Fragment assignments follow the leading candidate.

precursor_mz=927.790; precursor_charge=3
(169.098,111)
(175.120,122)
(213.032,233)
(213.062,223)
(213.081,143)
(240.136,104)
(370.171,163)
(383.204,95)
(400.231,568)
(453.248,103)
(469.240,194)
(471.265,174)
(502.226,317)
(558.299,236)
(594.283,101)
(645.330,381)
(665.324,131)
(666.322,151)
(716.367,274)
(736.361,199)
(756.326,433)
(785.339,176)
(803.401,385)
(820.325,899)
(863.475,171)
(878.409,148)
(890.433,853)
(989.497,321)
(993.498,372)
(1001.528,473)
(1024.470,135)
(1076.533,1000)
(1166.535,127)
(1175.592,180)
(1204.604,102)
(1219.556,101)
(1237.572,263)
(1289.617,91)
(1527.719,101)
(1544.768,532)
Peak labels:
175.120  y1 +R
400.231  y4 +PAG
471.265  y5 +A
558.299  y6 +S
645.330  y7 +S
716.367  y8 +A
803.401  y9 +S
890.433  y10 +S
989.497  y11 +V
1076.533  y12 +S
1175.592  y13 +V
1544.768  y17
1204.604  y27++
502.226  b5
785.339  b8 +PDA
1024.470  b11 +PAA
1166.535  b13 +AA
1237.572  b14 +A
383.204  y4-NH3
1527.719  y17-NH3
1219.556  b14-H2O
169.098  int AP
240.136  int APA
370.171  int PASN
453.248  int PAAAAA
469.240  int PASNV
Call: GSTQQPDAPAAAAAPASNVSVSSASSAPAGR - 99%
Modifications: none; Intensity explained: 65%; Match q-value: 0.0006; Protein match: Uncharacterized protein (CHLRE_06g254500v5, A0A2K3DM99); Protein positions: 624-654; Protein's organism: Chlamydomonas reinhardtii; Precursor neutral mass: 2780.348 Da

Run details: The sample was obtained from Chlamydomonas reinhardtii. Experimental condition: material: cells; extract: N-terminal peptides enriched by strong cation exchange; mix: wild type (light label) and metacaspase mutant (heavy label). Cleaved with trypsin. Instrument: Q Exactive HF; fragmentation: HCD.